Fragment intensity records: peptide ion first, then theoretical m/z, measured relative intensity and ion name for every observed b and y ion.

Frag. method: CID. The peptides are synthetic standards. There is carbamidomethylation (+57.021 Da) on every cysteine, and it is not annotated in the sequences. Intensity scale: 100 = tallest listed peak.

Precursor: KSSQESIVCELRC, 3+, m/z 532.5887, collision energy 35
179.048 = 10.0 (y1)
289.142 = 1.0 (y4^2)
335.150 = 14.0 (y2)
369.157 = 24.0 (y5^2)
380.695 = 6.0 (b7^2)
418.691 = 29.0 (y6^2)
430.230 = 17.0 (b8^2)
431.225 = 8.0 (b4)
448.234 = 13.0 (y3)
475.233 = 2.0 (y7^2)
510.245 = 12.0 (b9^2)
518.749 = 2.0 (y8^2)
560.267 = 2.0 (b5)
574.766 = 9.0 (b10^2)
577.276 = 18.0 (y4)
631.308 = 17.0 (b11^2)
647.299 = 5.0 (b6)
709.359 = 100.0 (b12^2)
734.332 = 2.0 (y12^2)
737.307 = 40.0 (y5)
760.384 = 29.0 (b7)
836.375 = 9.0 (y6)
859.452 = 11.0 (b8)
1019.483 = 1.0 (b9)

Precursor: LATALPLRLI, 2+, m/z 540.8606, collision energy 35
185.128 = 2.0 (b2)
245.186 = 2.0 (y2)
286.176 = 4.0 (b3)
357.213 = 7.0 (b4)
362.758 = 2.0 (y6^2)
401.287 = 2.0 (y3)
418.771 = 3.0 (b8^2)
448.800 = 8.0 (y8^2)
470.297 = 44.0 (b5)
475.313 = 13.0 (b9^2)
484.319 = 2.0 (y9^2)
514.371 = 1.0 (y4)
611.424 = 100.0 (y5)
680.434 = 1.0 (b7)
724.508 = 15.0 (y6)
795.545 = 5.0 (y7)
836.535 = 4.0 (b8)
896.593 = 7.0 (y8)
949.619 = 3.0 (b9)

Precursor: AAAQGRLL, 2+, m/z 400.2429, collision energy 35
132.102 = 4.0 (y1)
143.081 = 14.0 (b2)
214.119 = 16.0 (b3)
245.186 = 5.0 (y2)
278.154 = 1.0 (b6^2)
293.687 = 8.0 (y5^2)
329.206 = 100.0 (y6^2)
334.696 = 10.0 (b7^2)
342.177 = 18.0 (b4)
364.724 = 9.0 (y7^2)
458.309 = 58.0 (y4)
555.300 = 7.0 (b6)
586.367 = 32.0 (y5)
657.404 = 30.0 (y6)
668.384 = 14.0 (b7)
728.441 = 1.0 (y7)

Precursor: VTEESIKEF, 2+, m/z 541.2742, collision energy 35
166.086 = 45.5 (y1)
201.123 = 36.4 (b2)
295.129 = 22.7 (y2)
312.174 = 22.7 (y5^2)
330.166 = 9.1 (b3)
376.695 = 22.7 (y6^2)
394.213 = 9.1 (b7^2)
423.224 = 86.4 (y3)
441.216 = 36.4 (y7^2)
458.735 = 100.0 (b8^2)
459.209 = 63.6 (b4)
491.740 = 22.7 (y8^2)
623.340 = 63.6 (y5)
659.325 = 45.5 (b6)
752.383 = 50.0 (y6)
787.420 = 27.3 (b7)
881.425 = 100.0 (y7)
916.462 = 90.9 (b8)
982.473 = 13.6 (y8)

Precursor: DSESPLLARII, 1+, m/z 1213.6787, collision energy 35
742.362 = 1.0 (b7)
795.545 = 6.0 (y7)
813.399 = 1.0 (b8)
882.577 = 41.0 (y8)
969.500 = 11.0 (b9)
1011.620 = 2.0 (y9)
1082.584 = 5.0 (b10)
1098.652 = 100.0 (y10)